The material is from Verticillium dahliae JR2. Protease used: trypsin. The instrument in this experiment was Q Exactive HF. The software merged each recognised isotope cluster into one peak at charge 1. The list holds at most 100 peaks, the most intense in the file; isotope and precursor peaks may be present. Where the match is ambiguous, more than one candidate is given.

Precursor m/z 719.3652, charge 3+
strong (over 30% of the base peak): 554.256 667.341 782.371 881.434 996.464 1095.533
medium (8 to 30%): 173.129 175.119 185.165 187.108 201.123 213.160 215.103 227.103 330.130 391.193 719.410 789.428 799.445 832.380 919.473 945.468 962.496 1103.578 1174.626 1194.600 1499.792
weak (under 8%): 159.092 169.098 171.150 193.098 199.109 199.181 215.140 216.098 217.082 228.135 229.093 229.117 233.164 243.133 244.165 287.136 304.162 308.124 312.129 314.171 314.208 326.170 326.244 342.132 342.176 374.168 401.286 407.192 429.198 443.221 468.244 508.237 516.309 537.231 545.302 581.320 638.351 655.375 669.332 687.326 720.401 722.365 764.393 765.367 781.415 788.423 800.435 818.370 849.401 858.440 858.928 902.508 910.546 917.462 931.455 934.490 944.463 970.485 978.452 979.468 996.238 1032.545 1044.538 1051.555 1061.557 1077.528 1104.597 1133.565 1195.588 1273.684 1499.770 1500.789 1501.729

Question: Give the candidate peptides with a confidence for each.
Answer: {"VIINNTSGYVVDVDIYSER": "99%"}

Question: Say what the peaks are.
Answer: {"175.119": "y_1+", "185.165": "a_2+", "187.108": "int(VD-CO)", "201.123": "int(DI-CO)", "213.160": "b_2+", "215.103": "int(VD)", "216.098": "int(NT)", "217.082": "int(SE)", "228.135": "int(IN)", "229.093": "int(NN)", "229.117": "int(DI)", "287.136": "y_2-NH3+", "304.162": "y_2+", "308.124": "int(SGY)", "314.171": "int(VVD)", "326.244": "b_3+", "330.130": "int(DVD)", "342.176": "int(INN)", "374.168": "y_3-NH3+", "391.193": "y_3+", "407.192": "int(SGYV)", "429.198": "int(VDVD)", "537.231": "y_4-NH3+", "554.256": "y_4+", "638.351": "b_6-NH3+", "655.375": "b_6+", "667.341": "y_5+", "781.415": "b_8-H2O+", "782.371": "y_6+", "881.434": "y_7+", "945.468": "b_9-NH3+", "962.496": "b_9+", "978.452": "y_8-H2O+", "996.464": "y_8+", "1044.538": "b_10-NH3+", "1061.557": "b_10+", "1077.528": "y_9-H2O+", "1095.533": "y_9+", "1194.600": "y_10+", "1501.729": "y_13+"}